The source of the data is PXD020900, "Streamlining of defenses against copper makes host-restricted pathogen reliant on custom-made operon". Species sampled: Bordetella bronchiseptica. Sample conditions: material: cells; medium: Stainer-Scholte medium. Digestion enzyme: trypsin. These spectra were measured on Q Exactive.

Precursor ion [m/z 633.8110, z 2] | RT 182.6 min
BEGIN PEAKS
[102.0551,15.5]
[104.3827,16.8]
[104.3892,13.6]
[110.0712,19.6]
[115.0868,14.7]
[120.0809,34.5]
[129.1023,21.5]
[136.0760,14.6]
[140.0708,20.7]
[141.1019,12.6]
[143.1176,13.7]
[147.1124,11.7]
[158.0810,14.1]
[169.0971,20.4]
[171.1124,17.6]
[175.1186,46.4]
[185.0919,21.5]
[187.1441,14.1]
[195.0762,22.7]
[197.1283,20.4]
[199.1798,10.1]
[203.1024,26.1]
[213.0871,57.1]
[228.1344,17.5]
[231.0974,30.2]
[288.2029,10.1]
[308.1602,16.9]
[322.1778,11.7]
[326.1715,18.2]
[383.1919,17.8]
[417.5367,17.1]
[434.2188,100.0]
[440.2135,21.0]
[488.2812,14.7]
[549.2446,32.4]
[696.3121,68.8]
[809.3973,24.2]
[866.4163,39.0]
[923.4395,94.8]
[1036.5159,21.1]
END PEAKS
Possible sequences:
  ETLGGLFDGAMR (0.99)
Mods: none | Theoretical neutral mass: 1265.6074 Da | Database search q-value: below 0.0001 | Protein: Phosphoenolpyruvate carboxykinase [GTP] (pckG, Q7WJQ9) | Organism: Bordetella bronchiseptica | Order taken from the database: E1-T2, G9-M11
Explained peaks: 434.2188 y(4) | 923.4395 y(9) | 696.3121 y(6) | 213.0871 b(2)-H2O | 175.1186 y(1) | 866.4163 y(8) | 120.0809 imm. F | 549.2446 y(5) | 231.0974 b(2) | 203.1024 a(2) | 809.3973 y(7) | 1036.5159 y(10) | 440.2135 b(5)-H2O | 326.1715 b(3)-H2O | 383.1919 b(4)-H2O | 171.1124 int. LG | 228.1344 int. LGG | 102.0551 a(1) | 143.1176 int. LG-CO